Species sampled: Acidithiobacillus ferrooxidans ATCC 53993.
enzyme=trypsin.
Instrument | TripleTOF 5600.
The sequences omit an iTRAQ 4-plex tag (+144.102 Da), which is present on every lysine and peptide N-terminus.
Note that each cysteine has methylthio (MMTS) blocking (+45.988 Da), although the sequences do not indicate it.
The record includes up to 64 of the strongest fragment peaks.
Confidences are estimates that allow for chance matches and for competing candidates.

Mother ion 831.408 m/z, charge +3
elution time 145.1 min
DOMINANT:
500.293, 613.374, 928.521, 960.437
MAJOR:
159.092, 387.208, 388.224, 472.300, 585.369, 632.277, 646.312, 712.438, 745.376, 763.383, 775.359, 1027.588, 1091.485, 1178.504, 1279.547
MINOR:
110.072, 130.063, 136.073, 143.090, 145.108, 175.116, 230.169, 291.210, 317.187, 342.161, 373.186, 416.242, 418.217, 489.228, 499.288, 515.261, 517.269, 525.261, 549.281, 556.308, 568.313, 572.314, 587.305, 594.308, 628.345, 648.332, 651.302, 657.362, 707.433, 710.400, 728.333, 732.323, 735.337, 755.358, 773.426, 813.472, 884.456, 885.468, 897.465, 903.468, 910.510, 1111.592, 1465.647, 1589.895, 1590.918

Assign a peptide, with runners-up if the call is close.
GANLIVTDVWTSMGQEEEAAAR, probability 99%

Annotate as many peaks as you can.
b4 500.293, b5 613.374, y9 960.437, b8 928.521, b3 387.208, y11 1178.504, b6 712.438, y12 1279.547, y10 1091.485, y4 388.224, a4 472.300, b9 1027.588, immonium W 159.092, y7 775.359, y6 646.312, y1 175.116, y13 1465.647, y5 517.269, y3 317.187, b8-H2O 910.510, whole tag 145.108

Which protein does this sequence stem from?
Ornithine carbamoyltransferase (argF, A0A2W1KL67), residues 213 to 234.

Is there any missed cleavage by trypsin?
No.

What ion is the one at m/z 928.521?
m/z 928.521 = b8; the first 8 residues (GANLIVTD), charge 1+.